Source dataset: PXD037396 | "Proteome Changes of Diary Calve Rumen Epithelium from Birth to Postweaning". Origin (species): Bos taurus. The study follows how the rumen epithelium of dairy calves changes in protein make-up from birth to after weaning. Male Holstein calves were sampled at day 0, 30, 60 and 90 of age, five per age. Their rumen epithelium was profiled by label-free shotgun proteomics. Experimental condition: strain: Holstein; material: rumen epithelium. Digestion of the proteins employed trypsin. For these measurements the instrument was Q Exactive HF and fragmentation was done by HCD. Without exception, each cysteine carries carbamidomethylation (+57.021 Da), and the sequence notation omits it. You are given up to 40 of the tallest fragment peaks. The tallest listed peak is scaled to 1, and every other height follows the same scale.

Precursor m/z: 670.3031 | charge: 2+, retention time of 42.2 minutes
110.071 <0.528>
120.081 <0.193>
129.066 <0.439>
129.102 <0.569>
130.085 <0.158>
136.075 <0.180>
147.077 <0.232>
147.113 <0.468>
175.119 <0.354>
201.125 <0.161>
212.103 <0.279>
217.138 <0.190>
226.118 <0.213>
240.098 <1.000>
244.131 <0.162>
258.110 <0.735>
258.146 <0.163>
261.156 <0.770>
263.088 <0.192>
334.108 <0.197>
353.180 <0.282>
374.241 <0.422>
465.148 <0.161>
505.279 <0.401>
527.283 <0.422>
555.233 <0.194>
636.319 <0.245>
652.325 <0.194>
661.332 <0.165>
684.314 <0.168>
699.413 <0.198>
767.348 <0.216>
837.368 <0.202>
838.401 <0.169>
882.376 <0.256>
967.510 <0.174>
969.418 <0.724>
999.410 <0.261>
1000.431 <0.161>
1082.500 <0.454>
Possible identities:
1) EQLSDMMMLNK: almost certain
Elemental formula: C54H94N14O19S3; Calculated mass: 1338.5982 Da; Share of listed intensity explained: 61%; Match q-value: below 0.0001; Protein: Ras GTPase-activating-like protein IQGAP1 (IQGAP1, A0A3Q1MIB0); Location: 943-953; Taxon: Bos taurus; Precursor neutral mass: 1338.592 Da
Ions assigned: 240.10 b_2-18, 261.16 y_2, 258.11 b_2, 969.42 y_8, 129.10 y_1-18, 147.11 y_1, 1082.50 y_9, 374.24 y_3, 505.28 y_4, 353.18 b_3-18, 882.38 y_7, 636.32 y_5, 767.35 y_6, 334.11 int(SDM), 555.23 b_5-18, 263.09 int(MM), 244.13 y_2-17, 465.15 int(SDMM), 201.13 int(LS), 130.09 y_1-17